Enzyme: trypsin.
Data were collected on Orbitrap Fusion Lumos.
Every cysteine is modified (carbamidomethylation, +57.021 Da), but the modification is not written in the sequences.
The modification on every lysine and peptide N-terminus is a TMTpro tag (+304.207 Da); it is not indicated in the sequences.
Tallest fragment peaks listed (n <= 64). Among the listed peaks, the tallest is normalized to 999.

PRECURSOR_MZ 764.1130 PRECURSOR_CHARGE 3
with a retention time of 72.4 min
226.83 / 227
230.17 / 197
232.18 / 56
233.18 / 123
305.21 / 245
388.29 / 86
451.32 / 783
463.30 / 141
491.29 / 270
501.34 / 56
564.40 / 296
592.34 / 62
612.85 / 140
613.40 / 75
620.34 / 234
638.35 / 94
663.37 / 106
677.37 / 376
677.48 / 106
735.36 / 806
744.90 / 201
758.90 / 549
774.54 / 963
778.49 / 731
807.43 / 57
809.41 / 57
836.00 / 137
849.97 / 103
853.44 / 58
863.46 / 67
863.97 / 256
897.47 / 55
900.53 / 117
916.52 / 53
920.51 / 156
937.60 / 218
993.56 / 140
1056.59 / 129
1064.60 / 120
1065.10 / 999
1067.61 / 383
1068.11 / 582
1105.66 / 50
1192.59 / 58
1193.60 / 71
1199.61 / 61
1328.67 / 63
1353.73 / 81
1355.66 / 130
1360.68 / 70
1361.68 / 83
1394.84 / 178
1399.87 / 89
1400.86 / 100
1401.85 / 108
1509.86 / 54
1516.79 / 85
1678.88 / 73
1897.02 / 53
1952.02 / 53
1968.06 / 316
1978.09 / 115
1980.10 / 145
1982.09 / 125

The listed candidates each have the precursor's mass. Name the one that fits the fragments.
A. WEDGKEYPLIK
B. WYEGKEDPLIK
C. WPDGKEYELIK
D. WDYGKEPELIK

WEDGKEYPLIK, choice A. How many b and y ions match? 19 for A, 11 for B, 8 for C and 8 for D.

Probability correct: 99%
Assigned peaks: 451.32 (y1), 564.40 (y2), 677.48 (y3), 774.54 (y4), 937.60 (y5), 778.49 (y8^2), 836.00 (y9^2), 900.53 (y10^2), 491.29 (b1), 620.34 (b2), 735.36 (b3), 612.85 (b5^2), 1353.73 (b6), 677.37 (b6^2), 1516.79 (b7), 758.90 (b7^2), 807.43 (b8^2), 863.97 (b9^2), 920.51 (b10^2), 463.30 (a1), 592.34 (a2), 305.21 (whole tag)